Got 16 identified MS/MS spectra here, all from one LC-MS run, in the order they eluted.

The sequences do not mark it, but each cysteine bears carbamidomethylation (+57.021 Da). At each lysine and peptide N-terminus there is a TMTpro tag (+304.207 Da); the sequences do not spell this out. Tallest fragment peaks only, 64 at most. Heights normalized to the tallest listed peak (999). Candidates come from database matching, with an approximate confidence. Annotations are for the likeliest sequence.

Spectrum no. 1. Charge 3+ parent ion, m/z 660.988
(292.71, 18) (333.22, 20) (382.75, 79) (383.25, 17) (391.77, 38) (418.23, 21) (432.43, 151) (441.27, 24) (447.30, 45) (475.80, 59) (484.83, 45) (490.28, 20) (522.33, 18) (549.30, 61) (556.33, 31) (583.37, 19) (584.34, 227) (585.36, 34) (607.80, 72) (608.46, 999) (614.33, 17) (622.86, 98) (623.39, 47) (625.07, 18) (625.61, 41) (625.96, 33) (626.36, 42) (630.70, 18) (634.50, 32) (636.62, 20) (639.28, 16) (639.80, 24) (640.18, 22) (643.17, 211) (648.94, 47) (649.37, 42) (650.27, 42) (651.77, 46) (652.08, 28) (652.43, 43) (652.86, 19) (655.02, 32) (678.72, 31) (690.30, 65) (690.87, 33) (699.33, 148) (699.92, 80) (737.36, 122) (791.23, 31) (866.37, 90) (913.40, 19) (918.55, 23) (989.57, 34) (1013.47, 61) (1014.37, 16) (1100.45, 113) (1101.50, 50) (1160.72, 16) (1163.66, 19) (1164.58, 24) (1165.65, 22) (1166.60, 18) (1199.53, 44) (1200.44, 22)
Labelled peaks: b5 2+ (391.77), b6-H2O 2+ (432.43), b6 2+ (441.27), b2 (447.30), b7 2+ (484.83), y6 (490.28), a3 (556.33), b3 (584.34), b3 isotope (585.36), b9 2+ (622.86), y14 2+ (699.33), y8 (737.36), y9 (866.37), y10 (1013.47), y10 isotope (1014.37), y11 (1100.45), y11 isotope (1101.50), y12 (1199.53), y12 isotope (1200.44)
Top hit: AAHPTVSFESCSGGGGR
Certainty: 99%
Chemical formula: C76[13C]7H130N24[15N]2O28S
Source protein: Alpha-galactosidase (KY5_7146, A0A291QL16)
Order not shown by the fragments: A1-A2, P4-T5, S10-C11, S12-R17

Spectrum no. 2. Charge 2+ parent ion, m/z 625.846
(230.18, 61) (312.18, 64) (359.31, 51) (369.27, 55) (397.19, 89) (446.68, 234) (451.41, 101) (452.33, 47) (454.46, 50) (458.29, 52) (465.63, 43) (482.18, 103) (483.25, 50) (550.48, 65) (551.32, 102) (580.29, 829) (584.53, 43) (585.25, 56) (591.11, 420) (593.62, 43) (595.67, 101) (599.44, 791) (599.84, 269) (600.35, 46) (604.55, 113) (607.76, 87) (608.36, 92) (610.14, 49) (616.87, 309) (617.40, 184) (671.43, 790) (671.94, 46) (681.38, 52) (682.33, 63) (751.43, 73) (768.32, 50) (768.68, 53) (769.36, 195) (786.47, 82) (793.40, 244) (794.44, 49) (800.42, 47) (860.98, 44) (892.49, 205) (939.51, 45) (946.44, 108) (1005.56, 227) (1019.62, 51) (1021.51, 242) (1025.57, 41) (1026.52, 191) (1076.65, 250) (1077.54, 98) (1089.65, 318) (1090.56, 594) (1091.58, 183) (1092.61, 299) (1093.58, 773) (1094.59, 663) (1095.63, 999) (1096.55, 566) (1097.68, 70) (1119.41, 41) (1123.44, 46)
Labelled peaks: y3 (359.31), y4 (458.29), b2 (580.29), precursor-H2O 2+ (616.87), y7 (671.43), y8-NH3 (769.36), y8 (786.47), b5 (793.40), b5 isotope (794.44), b6 (892.49), b7 (1005.56), b8 (1076.65), b8 isotope (1077.54)
Top hit: CDAAAVLAR
Certainty: 99%
Chemical formula: C46[13C]7H92N14[15N]2O16S
Source protein: Butyryl-CoA dehydrogenase (KY5_0786c, A0A291Q2W0)
Order not shown by the fragments: none

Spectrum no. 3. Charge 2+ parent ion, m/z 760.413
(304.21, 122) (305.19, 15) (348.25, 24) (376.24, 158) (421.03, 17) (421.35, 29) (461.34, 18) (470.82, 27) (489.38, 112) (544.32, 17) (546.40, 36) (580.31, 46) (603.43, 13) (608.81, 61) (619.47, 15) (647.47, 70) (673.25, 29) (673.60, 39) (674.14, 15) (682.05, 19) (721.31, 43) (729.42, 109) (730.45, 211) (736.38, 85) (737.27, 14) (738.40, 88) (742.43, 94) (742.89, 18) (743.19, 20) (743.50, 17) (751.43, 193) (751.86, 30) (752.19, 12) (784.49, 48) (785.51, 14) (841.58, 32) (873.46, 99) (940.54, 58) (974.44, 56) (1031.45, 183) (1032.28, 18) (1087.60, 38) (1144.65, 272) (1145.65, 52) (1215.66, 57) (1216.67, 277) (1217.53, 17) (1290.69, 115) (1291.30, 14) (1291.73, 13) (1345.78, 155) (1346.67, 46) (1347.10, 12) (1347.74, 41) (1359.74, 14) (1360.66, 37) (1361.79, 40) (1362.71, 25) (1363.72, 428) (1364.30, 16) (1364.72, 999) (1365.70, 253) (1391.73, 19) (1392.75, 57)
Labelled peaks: y2 (304.21), a1 (348.25), b1 (376.24), b6 2+ (421.35), a2 (461.34), b7 2+ (470.82), b2 (489.38), b3 (546.40), y4 (580.31), b4 (647.47), y6 (736.38), y6 isotope (737.27), precursor-H2O 2+ (751.43), b5 (784.49), b5 isotope (785.51), b6 (841.58), y7 (873.46), b7 (940.54), y8 (974.44), y9 (1031.45), y9 isotope (1032.28), b8 (1087.60), y10 (1144.65), y10 isotope (1145.65), b9 (1216.67), b9 isotope (1217.53), b10 (1345.78), b10 isotope (1346.67)
Top hit: ALGTHGVFEER
Certainty: 99%
Chemical formula: C61[13C]7H107N17[15N]2O20
Source protein: O-methyltransferase (KY5_6672c, A0A291QIR9)
Order not shown by the fragments: none

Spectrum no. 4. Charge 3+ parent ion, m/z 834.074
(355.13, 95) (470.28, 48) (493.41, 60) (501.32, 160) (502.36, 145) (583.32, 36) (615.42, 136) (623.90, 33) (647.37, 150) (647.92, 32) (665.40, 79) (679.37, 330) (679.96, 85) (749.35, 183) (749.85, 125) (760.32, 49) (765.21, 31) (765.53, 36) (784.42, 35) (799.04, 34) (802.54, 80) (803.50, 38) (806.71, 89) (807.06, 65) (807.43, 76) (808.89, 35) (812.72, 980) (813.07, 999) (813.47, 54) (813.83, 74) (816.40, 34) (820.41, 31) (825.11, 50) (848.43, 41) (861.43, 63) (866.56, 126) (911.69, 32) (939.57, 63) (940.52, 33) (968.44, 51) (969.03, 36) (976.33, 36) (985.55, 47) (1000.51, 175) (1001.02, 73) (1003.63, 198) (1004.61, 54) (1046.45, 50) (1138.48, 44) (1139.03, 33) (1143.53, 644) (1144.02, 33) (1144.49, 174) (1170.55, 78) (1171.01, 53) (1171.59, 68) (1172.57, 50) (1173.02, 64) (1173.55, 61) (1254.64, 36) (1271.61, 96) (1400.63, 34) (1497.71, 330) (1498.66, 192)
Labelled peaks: y3 (501.32), b8 2+ (615.42), b9 2+ (679.37), y14 2+ (749.35), y6 (760.32), b4 (765.53), b13 2+ (820.41), y7 (861.43), b5 (866.56), b6-H2O (985.55), b17 2+ (1000.51), b6 (1003.63), b6 isotope (1004.61), y10 (1046.45), y11 (1143.53), y12 (1271.61), y13 (1400.63), y14 (1497.71), y14 isotope (1498.66)
Top hit: SIM[+15.9949]LTHPEQPGGATSGDYYR
Certainty: 99%
Chemical formula: C102[13C]7H167N27[15N]2O36S
Source protein: GH64 domain-containing protein (KY5_7068c, A0A291QKP8)
Order not shown by the fragments: S1-L4, G11-A13, S15-D17, Y18-R20

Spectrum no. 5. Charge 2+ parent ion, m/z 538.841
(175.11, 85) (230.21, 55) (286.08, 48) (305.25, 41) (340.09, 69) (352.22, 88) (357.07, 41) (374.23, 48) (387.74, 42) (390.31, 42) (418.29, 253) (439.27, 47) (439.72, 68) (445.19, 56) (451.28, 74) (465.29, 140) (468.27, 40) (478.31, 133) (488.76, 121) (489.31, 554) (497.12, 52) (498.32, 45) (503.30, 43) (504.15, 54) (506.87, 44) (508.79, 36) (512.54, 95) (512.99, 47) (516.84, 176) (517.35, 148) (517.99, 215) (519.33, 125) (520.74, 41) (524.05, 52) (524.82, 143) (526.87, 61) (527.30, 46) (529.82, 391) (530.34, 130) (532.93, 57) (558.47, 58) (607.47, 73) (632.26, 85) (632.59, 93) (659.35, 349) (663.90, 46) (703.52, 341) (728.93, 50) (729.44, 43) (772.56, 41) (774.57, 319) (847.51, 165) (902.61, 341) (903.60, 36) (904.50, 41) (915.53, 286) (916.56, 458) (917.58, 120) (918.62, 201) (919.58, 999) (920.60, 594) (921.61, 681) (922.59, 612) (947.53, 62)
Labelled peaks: y1 (175.11), y2-NH3 (286.08), y3 (374.23), a1 (390.31), b1 (418.29), y4 (445.19), b2 (519.33), precursor-H2O 2+ (529.82), y5 (558.47), b3 (632.59), y6 (659.35), b4 (703.52), b5 (774.57), b6 (902.61), b6 isotope (903.60)
Top hit: LTLAAQR
Certainty: 99%
Chemical formula: C41[13C]7H86N12[15N]2O13
Order not shown by the fragments: none

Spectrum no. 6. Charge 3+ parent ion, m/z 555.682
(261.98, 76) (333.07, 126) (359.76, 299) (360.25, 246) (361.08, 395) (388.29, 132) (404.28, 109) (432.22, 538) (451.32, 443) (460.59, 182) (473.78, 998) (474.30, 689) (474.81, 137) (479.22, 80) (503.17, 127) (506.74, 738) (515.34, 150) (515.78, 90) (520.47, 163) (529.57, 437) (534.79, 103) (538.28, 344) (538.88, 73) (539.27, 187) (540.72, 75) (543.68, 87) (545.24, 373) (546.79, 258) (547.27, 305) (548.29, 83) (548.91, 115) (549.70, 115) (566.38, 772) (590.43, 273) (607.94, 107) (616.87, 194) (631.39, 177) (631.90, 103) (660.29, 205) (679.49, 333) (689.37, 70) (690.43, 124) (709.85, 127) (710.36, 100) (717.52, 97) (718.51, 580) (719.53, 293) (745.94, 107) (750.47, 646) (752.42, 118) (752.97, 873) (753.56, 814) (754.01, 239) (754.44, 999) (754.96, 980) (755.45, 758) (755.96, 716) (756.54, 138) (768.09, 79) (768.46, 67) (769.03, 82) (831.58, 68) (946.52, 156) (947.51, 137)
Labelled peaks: b1 (404.28), y1 (451.32), y7 2+ (538.28), precursor-H2O 3+ (549.70), b3 or y2-NH3 (590.43), b9 2+ (607.94), y9 2+ (631.39), b4 (689.37), b6 (831.58)
Top hit: VGEVAANIRK
Certainty: 90%
Chemical formula: C61[13C]14H131N17[15N]4O20
Source protein: Large ribosomal subunit protein uL6 (rplF, A0ABY3WJQ5)
Order not shown by the fragments: G2-E3, N7-R9

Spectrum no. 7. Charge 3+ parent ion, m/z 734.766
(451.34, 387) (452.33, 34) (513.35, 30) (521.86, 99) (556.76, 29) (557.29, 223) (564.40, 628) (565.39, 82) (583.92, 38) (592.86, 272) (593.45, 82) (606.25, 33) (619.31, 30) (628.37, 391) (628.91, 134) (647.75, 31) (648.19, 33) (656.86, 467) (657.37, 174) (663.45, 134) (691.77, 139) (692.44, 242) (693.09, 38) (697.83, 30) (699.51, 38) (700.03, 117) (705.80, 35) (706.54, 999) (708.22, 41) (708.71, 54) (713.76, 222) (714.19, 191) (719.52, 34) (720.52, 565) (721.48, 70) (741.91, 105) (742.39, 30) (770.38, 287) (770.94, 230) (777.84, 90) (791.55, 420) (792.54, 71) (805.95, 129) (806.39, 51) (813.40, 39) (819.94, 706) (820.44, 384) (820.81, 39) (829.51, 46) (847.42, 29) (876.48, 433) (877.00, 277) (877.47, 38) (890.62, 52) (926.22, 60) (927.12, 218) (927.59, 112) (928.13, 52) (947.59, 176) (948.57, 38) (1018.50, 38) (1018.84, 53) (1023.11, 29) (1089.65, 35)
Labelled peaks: y1 (451.34), y1 isotope (452.33), b7 2+ (521.86), b8 2+ (557.29), y2 (564.40), y2 isotope (565.39), b9 2+ (592.86), b10 2+ (628.37), b11 2+ (656.86), y3 (663.45), b12 2+ (706.54), y4 (720.52), y4 isotope (721.48), b13 2+ (741.91), b14 2+ (770.38), y5 (791.55), b5 (813.40), b15 2+ (819.94), b16 2+ (876.48), y6 (890.62), y7 (947.59), y7 isotope (948.57), y9 (1089.65)
Top hit: SNIGHTQAAAGVAGVIK
Certainty: 95%
Chemical formula: C84[13C]14H166N24[15N]4O28
Order not shown by the fragments: S1-H5, T6-Q7

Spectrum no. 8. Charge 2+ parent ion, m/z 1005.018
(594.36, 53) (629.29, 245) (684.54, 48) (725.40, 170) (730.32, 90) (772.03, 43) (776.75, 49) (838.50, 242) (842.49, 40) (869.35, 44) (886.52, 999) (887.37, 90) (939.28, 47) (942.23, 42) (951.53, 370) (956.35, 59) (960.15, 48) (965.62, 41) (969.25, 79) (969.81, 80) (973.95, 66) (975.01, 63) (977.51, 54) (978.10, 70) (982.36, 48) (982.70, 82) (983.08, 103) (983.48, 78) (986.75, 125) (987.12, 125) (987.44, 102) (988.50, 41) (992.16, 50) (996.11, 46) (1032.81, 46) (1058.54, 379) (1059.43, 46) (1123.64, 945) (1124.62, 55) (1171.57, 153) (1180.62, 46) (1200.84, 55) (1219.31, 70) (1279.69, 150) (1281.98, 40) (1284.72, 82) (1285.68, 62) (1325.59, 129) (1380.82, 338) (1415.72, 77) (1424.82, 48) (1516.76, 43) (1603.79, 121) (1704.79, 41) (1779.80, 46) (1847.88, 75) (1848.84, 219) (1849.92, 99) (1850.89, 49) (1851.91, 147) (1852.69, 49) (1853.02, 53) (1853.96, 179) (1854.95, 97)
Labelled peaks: b3 (594.36), y6 (629.29), b4 (725.40), y7 (730.32), b5 (838.50), y9-NH3 (869.35), y9 (886.52), y9 isotope (887.37), b6 (951.53), precursor-H2O 2+ (996.11), y11 (1058.54), y11 isotope (1059.43), b8 (1123.64), b8 isotope (1124.62), y12 (1171.57), b9 (1180.62), b10 (1279.69), y13 (1284.72), y13 isotope (1285.68), b11 (1380.82), y14 (1415.72), y16 (1603.79)
Top hit: TSTMLIGDGVTPGNEGR
Certainty: 99%
Chemical formula: C77[13C]7H142N22[15N]2O30S
Source protein: Alanine--tRNA ligase (alaS, A0A291Q3J4)
Order not shown by the fragments: S2-T3, G7-D8, P12-R17

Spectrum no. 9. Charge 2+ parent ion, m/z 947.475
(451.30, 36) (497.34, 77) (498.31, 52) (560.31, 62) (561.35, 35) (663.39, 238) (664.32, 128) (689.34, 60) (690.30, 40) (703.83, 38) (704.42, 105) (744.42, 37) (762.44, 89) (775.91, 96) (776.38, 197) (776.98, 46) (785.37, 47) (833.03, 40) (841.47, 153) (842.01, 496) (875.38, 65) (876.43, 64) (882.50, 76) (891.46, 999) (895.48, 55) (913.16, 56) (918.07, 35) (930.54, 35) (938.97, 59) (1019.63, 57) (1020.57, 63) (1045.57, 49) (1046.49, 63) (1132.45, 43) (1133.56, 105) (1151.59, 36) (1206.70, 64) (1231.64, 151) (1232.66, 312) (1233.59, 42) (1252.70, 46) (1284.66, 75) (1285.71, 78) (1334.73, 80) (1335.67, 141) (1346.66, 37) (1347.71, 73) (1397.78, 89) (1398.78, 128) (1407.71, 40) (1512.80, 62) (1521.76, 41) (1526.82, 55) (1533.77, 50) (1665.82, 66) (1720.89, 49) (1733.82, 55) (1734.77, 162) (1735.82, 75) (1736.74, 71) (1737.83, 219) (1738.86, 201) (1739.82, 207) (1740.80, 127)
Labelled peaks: y4 (560.31), b3 (663.39), b3 isotope (664.32), y5 (689.34), b4-H2O (744.42), b4 (762.44), y7 (875.38), b7 (1019.63), y9 (1045.57), y10 (1132.45), y11 (1231.64), b10 (1334.73), y12 (1346.66)
Top hit: GWDVSGLGEEWAQR
Certainty: 90%
Chemical formula: C78[13C]7H125N21[15N]2O26
Source protein: DNA-directed RNA polymerase subunit beta (rpoB, A0A291QE99)
Order not shown by the fragments: G1-W2, G6-L7, G8-E9, W11-R14

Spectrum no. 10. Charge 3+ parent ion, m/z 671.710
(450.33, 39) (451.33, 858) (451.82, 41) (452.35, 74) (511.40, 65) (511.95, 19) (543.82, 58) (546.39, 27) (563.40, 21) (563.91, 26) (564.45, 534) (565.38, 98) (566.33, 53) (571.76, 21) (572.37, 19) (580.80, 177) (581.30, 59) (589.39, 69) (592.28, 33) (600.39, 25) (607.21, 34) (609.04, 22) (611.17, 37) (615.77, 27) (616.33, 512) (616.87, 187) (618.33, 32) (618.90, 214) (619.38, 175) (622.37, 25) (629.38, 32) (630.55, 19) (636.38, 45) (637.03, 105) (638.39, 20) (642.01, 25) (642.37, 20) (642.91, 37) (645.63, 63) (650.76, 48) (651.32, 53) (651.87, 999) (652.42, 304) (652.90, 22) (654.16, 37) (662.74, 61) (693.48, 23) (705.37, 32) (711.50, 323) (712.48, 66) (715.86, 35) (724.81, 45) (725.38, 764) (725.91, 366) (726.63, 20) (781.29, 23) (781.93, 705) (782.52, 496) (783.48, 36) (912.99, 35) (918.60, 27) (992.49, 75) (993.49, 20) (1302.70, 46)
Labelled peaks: y1 (451.33), y7 2+ (511.40), y2-H2O (546.39), y2 (564.45), y2 isotope (565.38), b9 2+ (580.80), b3 (592.28), b10 2+ (616.33), b11 2+ (651.87), y3-H2O (693.48), b4 (705.37), y3 (711.50), y3 isotope (712.48), b12 2+ (725.38), b13 2+ (781.93), y4 (782.52), y4 isotope (783.48), b7 (992.49), b7 isotope (993.49), b11 (1302.70)
Top hit: ETGLGDDPAAAFLK
Certainty: 99%
Chemical formula: C78[13C]14H147N17[15N]4O28
Source protein: cysteine-S-conjugate beta-lyase (KY5_7927c, A0A291QNB3)
Order not shown by the fragments: E1-G3, G5-D7, P8-A9

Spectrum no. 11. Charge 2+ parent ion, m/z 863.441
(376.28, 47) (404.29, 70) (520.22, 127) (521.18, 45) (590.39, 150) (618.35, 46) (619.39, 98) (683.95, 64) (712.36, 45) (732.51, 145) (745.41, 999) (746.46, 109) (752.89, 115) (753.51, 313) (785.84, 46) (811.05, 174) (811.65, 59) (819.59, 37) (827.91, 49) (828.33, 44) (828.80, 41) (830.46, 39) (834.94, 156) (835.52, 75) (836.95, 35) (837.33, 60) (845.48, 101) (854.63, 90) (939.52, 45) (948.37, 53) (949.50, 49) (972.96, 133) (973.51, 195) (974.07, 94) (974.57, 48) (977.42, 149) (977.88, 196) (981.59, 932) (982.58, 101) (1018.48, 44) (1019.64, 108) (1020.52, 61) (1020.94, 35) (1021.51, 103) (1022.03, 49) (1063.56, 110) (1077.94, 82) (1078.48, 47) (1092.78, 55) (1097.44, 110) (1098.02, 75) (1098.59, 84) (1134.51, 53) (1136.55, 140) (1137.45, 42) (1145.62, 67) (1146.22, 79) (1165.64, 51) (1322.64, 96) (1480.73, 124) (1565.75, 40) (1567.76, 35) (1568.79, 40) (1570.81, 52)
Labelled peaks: a1 (376.28), b1 (404.29), b3 (590.39), y6 (745.41), y6 isotope (746.46), b4 (753.51), precursor-H2O 2+ (854.63), y8 (973.51), b6 (981.59), b6 isotope (982.58), b7 (1078.48), y9 (1136.55), y9 isotope (1137.45), y11 (1322.64), b10 (1480.73)
Top hit: VADYLDPWTDAR
Certainty: 99%
Chemical formula: C72[13C]7H117N17[15N]2O24
Source protein: Alpha/beta hydrolase fold (KY5_7317c, A0A291QLL1)
Order not shown by the fragments: A2-D3, L5-D6, W8-D10, A11-R12

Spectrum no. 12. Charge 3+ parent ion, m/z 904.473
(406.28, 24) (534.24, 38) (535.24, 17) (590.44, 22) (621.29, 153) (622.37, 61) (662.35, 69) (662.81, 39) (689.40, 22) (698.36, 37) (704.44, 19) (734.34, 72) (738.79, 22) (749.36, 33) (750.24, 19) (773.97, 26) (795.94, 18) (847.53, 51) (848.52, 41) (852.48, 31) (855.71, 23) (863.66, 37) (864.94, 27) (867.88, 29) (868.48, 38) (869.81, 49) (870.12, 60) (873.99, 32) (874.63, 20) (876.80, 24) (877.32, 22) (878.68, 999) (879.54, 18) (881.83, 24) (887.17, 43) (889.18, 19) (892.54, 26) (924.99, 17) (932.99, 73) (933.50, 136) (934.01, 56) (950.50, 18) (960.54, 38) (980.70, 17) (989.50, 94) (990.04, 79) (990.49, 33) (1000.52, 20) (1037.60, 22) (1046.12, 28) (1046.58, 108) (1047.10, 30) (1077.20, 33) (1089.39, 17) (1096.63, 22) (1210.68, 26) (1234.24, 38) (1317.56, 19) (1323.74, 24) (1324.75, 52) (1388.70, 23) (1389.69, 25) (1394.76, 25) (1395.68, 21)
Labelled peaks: y3 (406.28), y4 (534.24), y4 isotope (535.24), b3 (590.44), y5 (621.29), y5 isotope (622.37), b4 (704.44), y6 (734.34), y7 (847.53), y8 (960.54), b17 2+ (989.50), b18 2+ (1046.12), b8 (1096.63), b9 (1210.68), b10 (1323.74), y13 (1388.70), b11 (1394.76), b11 isotope (1395.68)
Top hit: ATLNSGTFNIAGDGQLLLSQCAR
Certainty: 99%
Chemical formula: C109[13C]7H192N32[15N]2O38S
Source protein: Putative epimerase (KY5_4533, A0A291QCW8)
Order not shown by the fragments: A1-L3, S5-F8, G12-Q15, C21-R23

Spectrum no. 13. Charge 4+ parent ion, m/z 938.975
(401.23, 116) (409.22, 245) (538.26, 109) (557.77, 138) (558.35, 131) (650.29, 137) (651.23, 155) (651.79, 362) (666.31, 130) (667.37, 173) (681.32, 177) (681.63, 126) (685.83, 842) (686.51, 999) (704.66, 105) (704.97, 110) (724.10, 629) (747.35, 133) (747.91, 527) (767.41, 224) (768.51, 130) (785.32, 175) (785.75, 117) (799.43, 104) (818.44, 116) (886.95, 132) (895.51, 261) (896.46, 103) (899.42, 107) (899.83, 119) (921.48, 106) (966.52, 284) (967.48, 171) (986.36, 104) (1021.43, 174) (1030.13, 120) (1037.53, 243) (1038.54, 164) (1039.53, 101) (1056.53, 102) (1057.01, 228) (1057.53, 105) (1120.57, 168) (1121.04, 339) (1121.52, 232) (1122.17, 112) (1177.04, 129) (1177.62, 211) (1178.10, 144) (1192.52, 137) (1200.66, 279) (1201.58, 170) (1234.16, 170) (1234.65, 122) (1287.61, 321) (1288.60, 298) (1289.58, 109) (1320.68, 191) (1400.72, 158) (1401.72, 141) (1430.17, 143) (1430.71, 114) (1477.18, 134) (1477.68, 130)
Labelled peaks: b4 2+ (401.23), y3 (409.22), y4 (538.26), b7 2+ (557.77), b9 2+ (650.29), y6 (666.31), b10 2+ (685.83), b3 (686.51), y7 (767.41), y7 isotope (768.51), y8 (895.51), y8 isotope (896.46), b14 2+ (899.42), y9 (966.52), y9 isotope (967.48), y10 (1037.53), y10 isotope (1038.54), b18 2+ (1057.01), b20 2+ (1121.04), b21 2+ (1177.04), y11 or a8 (1200.66), y12 (1287.61), y12 isotope (1288.60), y13 (1400.72), y13 isotope (1401.72)
Top hit: RPQDPTDNAAPSGWTAAAGALLSYAAQTGAEPHR
Certainty: 99%
Chemical formula: C156[13C]7H251N47[15N]2O53
Source protein: Thymidylate kinase (KY5_5111, A0A291QEJ7)
Order not shown by the fragments: R1-Q3, P5-D7, N8-A9, P11-W14, T15-A18, G19-A20, S23-Y24, G29-A30, P32-R34

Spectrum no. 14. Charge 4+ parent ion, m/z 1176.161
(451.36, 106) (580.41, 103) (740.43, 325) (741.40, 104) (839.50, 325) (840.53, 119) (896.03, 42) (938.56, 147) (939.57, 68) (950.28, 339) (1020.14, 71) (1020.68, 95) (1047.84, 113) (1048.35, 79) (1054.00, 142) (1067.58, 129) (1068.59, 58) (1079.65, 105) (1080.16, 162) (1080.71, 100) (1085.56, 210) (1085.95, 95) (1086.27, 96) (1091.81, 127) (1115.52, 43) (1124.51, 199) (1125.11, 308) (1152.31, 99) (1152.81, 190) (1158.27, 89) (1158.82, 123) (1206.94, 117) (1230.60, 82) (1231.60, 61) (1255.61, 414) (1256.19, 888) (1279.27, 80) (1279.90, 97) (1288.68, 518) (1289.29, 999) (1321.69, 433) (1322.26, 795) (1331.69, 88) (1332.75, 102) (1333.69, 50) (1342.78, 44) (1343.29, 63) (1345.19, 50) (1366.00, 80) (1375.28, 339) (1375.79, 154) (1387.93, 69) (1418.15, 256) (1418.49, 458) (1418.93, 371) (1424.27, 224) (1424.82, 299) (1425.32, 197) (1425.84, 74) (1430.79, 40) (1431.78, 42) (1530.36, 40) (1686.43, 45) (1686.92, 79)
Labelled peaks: y1 (451.36), y2 (580.41), y3 (740.43), y3 isotope (741.40), y4 (839.50), y4 isotope (840.53), y5 (938.56), y5 isotope (939.57), b18 3+ (950.28), b20 3+ (1020.14), b21 3+ (1054.00), y6 (1067.58), y6 isotope (1068.59), y23 3+ or b22-H2O 3+ (1085.56), b23 3+ (1124.51), b24 3+ (1158.27), b6 (1206.94), y7 (1230.60), y7 isotope (1231.60), b26 3+ (1255.61), b27 3+ (1288.68), b28 3+ (1321.69), y8 (1331.69), b17 2+ (1342.78), b30 3+ (1418.15), b18 2+ (1424.27), y9 (1430.79), b8-NH3 (1431.78), b23 2+ (1686.43)
Top hit: GKDLALELNYKPTAEGAYPITLVTYEVVCEK
Certainty: 99%
Chemical formula: C190[13C]28H350N40[15N]8O62S
Source protein: Phosphate-binding protein (KY5_3809, A0A291QBG6)
Order not shown by the fragments: G1-L6, E7-A17, P19-I20

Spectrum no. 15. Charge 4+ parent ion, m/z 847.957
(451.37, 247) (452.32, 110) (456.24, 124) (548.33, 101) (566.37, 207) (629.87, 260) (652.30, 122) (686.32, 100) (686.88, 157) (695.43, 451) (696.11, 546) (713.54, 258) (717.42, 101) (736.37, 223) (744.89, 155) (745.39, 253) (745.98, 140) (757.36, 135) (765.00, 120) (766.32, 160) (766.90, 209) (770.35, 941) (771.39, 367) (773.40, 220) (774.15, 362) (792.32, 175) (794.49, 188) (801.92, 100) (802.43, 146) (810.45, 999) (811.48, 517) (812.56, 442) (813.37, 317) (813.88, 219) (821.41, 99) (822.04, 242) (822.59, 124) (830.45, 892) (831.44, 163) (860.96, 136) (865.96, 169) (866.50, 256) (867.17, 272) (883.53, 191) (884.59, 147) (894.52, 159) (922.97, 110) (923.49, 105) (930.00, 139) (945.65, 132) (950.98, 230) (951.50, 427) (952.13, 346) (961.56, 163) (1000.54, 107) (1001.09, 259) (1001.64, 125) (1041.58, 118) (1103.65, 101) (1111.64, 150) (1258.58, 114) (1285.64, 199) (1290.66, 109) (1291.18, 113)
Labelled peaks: y1 (451.37), y2-H2O (548.33), y2 (566.37), b3 (652.30), b11 2+ or y3-H2O (695.43), y3 (713.54), y4 (770.35), y4 isotope (771.39), b5 (810.45), b5 isotope (811.48), b14 2+ (830.45), y14 2+ (865.96), y5 (883.53), y16 2+ (951.50), y17 2+ (1000.54), y7 (1041.58), b8 (1103.65), y23 2+ or a10 (1290.66)
Top hit: FEAGTPPVSQAVGLGAAVDYLSAIGM[+15.9949]DK
Certainty: 99%
Chemical formula: C139[13C]14H244N32[15N]4O47S
Source protein: cysteine desulfurase (KY5_1842c, A0A291Q4Z5)
Order not shown by the fragments: F1-A3, G4-T5, P6-V8, S9-A11, G13-L14, G15-L21, S22-A23

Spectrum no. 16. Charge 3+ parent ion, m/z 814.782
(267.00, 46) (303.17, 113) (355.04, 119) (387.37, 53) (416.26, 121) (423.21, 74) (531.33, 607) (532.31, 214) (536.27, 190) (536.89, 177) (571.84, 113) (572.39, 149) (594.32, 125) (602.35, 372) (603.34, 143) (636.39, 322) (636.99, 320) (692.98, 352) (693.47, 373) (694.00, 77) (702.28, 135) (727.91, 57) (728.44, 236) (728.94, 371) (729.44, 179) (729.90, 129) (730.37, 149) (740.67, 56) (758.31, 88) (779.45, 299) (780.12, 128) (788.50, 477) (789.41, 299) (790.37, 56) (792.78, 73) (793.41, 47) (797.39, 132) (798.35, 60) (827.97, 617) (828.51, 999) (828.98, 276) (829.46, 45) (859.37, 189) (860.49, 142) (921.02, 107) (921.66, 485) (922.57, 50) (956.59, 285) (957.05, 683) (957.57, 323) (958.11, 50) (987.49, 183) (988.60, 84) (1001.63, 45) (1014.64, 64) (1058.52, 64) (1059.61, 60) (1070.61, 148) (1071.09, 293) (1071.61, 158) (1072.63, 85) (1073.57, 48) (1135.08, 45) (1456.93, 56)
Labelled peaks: y2 (303.17), y3 (416.26), y4 (531.33), y4 isotope (532.31), b9 2+ (571.84), b3 (594.32), y5 (602.35), y5 isotope (603.34), b10 2+ (636.39), b11 2+ (692.98), b12 2+ (728.44), b5 or y6 (788.50), y15 2+ or b14 2+ (827.97), y7 (859.37), b15 2+ (921.02), b16 2+ (956.59), y8 (987.49), y8 isotope (988.60), y9 (1058.52), b18 2+ (1070.61), b8 (1071.61), b8 isotope (1072.63)
Top hit: STTPPVLAAELAQAWADIQR
Certainty: 99%
Chemical formula: C103[13C]7H177N27[15N]2O33
Order not shown by the fragments: S1-T3, P4-A8, A14-W15, Q19-R20

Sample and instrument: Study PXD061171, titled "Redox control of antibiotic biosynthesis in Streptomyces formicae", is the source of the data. organism=Streptomyces formicae. The sample: material: whole-cell biomass; medium: SFM agar; time: 5 days growth. The sample was digested using trypsin. Mass spectrometer: Orbitrap Eclipse. Fragmentation method: CID. The fragment scans are low resolution (about ±0.5 m/z).